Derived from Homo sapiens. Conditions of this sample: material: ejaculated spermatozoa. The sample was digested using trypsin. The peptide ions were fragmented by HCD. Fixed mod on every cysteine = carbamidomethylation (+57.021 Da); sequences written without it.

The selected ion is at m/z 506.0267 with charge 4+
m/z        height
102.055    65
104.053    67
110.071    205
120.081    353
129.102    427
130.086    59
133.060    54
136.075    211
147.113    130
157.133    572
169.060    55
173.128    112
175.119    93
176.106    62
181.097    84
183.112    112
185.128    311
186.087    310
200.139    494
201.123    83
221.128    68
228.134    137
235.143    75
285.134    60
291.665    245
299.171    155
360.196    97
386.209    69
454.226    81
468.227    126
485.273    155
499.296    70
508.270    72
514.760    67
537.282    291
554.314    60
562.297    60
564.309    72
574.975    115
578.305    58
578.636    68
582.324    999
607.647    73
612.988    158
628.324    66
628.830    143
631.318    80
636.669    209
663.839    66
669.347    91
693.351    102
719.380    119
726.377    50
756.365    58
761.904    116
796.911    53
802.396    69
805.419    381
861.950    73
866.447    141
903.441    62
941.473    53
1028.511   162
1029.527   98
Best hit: LANISGKDDKIFHPPSGPK, probability 99%
Chemical formula: C91H145N25O27
Error: +1.7 ppm
Explained intensity: 73%
From protein: Cilia-and flagella-associated protein 96 (CFAP96, A7E2U8)
Position in protein: 262-280
Precursor neutral mass: 2020.078 Da
Order taken from the database: G6-K7, K10-I11, P15-P18
Fragment ions: y6 = 582.32, a2 = 157.13, internal NI-CO = 200.14, y1-H2O = 129.10, y15++ = 805.42, F immonium = 120.08, b2 = 185.13, internal AN = 186.09, y15+++ = 537.28, y6++ = 291.67, y18+++ = 636.67, H immonium = 110.07, y17+++ = 612.99, b3 = 299.17, y5 = 485.27, y8 = 866.45, internal NI = 228.13, y1 = 147.11, y7 = 719.38, y14++ = 761.90, y16+++ = 574.98, internal IS-CO = 173.13, internal IS-H2O = 183.11, y7++ = 360.20, y12++ = 669.35, internal IS = 201.12, y16++ = 861.95, y14+++ = 508.27, y6-H2O = 564.31, internal FH = 285.13, y10++ = 554.31, y1-NH3 = 130.09, y15-NH3++ = 796.91